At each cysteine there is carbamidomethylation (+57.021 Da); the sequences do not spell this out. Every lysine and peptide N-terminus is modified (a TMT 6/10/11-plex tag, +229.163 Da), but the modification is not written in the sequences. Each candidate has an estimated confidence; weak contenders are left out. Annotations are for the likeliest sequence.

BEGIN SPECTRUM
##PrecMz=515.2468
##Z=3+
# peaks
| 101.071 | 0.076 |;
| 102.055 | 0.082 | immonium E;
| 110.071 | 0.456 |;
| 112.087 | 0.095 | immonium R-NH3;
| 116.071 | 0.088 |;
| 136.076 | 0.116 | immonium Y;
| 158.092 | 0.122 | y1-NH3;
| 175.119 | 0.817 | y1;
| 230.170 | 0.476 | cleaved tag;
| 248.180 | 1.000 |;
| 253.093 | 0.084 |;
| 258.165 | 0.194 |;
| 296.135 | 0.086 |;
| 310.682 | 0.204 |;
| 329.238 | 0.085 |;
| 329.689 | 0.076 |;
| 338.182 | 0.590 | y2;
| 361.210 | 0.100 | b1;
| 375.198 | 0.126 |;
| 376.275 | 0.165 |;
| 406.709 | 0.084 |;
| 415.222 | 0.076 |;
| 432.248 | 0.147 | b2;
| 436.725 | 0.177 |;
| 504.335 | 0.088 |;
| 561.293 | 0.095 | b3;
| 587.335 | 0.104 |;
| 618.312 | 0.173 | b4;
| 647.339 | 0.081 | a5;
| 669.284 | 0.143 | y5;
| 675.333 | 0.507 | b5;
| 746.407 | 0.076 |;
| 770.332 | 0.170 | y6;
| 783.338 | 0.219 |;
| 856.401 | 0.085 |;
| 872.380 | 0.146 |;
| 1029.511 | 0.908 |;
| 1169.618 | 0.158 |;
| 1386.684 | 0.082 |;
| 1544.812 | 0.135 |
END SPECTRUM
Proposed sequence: MAEGGVTSEDYR - very high
PTMs: only the fixed ones
Calculated mass: 1542.7187 Da
Precursor error: -0.1 ppm
Share of listed intensity explained: 43%
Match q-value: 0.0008
Taxon: Homo sapiens

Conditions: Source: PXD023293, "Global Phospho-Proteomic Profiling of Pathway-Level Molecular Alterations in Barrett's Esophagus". The sample comes from Homo sapiens. Sample conditions: material: esophageal biopsy; multiplexed: Barrett's esophagus, paired adjacent normal and non-Barrett's control biopsies. Proteins were digested with trypsin. Mass spectrometer used: Q Exactive HF-X. Fragments with a clear isotope pattern were recalculated as singly charged ions.